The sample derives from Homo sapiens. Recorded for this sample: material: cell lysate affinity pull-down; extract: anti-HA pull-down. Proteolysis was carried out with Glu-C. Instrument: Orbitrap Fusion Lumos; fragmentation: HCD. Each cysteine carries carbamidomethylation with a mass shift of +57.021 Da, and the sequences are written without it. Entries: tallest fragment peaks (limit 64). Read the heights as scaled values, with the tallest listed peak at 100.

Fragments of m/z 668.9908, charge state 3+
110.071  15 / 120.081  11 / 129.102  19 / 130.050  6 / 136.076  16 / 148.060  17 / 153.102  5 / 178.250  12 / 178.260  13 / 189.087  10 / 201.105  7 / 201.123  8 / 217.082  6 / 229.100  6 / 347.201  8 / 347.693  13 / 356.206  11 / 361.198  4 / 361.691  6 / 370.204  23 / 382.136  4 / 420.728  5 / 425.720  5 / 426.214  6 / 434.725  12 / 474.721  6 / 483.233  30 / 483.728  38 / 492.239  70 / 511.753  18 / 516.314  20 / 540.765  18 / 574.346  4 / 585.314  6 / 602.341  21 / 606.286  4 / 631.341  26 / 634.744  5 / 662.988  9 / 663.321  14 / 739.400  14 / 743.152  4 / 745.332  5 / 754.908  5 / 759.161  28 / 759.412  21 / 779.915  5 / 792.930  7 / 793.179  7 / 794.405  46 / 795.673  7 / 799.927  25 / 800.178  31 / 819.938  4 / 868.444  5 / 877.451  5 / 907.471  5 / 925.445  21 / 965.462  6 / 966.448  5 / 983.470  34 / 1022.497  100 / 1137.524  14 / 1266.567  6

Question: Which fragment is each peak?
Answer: 516.31 is y4, 631.34 is y5 +D, 794.41 is y6 +Y, 925.45 is y7 +M, 1022.50 is y8 +P, 511.75 is y8++, 1137.52 is y9 +D, 1266.57 is y10 +E, 602.34 is b5, 739.40 is b6 +H, 370.20 is b6++, 868.44 is b7 +E, 434.73 is b7++, 983.47 is b8 +D, 492.24 is b8++, 540.77 is b9++ +P, 606.29 is b10++ +M, 745.33 is b12++ +YD, 585.31 is b5-NH3, 361.20 is b6-H2O++, 361.69 is b6-NH3++, 425.72 is b7-H2O++, 426.21 is b7-NH3++, 965.46 is b8-H2O, 966.45 is b8-NH3, 483.23 is b8-H2O++, 483.73 is b8-NH3++, 574.35 is a5, 662.99 is precursor-H2O+++, 663.32 is precursor-NH3+++, 201.11 is internal-PM-CO, 229.10 is internal-PM, 382.14 is internal-HED, 110.07 is H immonium, 120.08 is F immonium, 136.08 is Y immonium

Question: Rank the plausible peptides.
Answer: QFRVAHEDPMYDIIRD
Confidence in the match: confident, 99%

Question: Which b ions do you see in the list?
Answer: b5, b6, b7, b8, b9, b10 and b12.